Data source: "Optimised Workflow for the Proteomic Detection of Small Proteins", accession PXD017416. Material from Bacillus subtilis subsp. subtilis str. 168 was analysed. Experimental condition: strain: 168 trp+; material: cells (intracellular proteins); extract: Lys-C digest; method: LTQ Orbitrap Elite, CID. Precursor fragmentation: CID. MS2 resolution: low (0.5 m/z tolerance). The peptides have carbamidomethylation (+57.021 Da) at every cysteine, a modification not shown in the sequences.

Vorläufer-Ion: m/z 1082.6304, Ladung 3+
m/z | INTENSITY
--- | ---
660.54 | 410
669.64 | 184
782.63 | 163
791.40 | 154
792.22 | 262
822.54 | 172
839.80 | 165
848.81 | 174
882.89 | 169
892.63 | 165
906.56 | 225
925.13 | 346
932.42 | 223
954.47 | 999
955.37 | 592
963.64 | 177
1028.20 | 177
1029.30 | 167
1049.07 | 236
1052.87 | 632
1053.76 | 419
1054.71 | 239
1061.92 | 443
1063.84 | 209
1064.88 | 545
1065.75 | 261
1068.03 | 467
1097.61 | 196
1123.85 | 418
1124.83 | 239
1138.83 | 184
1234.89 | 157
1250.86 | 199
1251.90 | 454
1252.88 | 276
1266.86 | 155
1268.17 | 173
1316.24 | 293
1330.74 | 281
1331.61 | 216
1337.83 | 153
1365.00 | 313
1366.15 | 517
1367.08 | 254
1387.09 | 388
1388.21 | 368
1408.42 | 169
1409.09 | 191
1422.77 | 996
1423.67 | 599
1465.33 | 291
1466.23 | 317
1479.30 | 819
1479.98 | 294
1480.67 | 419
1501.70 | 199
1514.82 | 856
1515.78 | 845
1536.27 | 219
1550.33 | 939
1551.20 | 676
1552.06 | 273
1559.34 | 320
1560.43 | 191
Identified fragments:
- y10, 1052.87
- y11 +A, 1123.85
- y13 +LQ(+0.98), 1366.15
- b12, 1250.86
- b13 +S, 1337.83
- b13++, 669.64
- b21++, 1097.61
- b28++, 1479.30
- b29++ +A, 1514.82
- b30++ +A, 1550.33
- y12-H2O, 1234.89
- b15-H2O++, 782.63
- b27++ or y27-H2O++, 1422.77
- y10 M+1, 1053.76
- y11 M+1, 1124.83
- y13 M+1, 1367.08
Plausible peptides:
#1 ALAELPSREGLLSMLLSVLQ(+0.98)APVRNLALAAK - less likely, 30%
#2 ALAELPSREGLLSMLLSVLQAPVRN(+0.98)LALAAK - less likely, 20%
#3 ALAELPSREGLLSMLLSVLQAPVR(+0.98)NLALAAK - less likely, 15%
The site of the modification is ambiguous.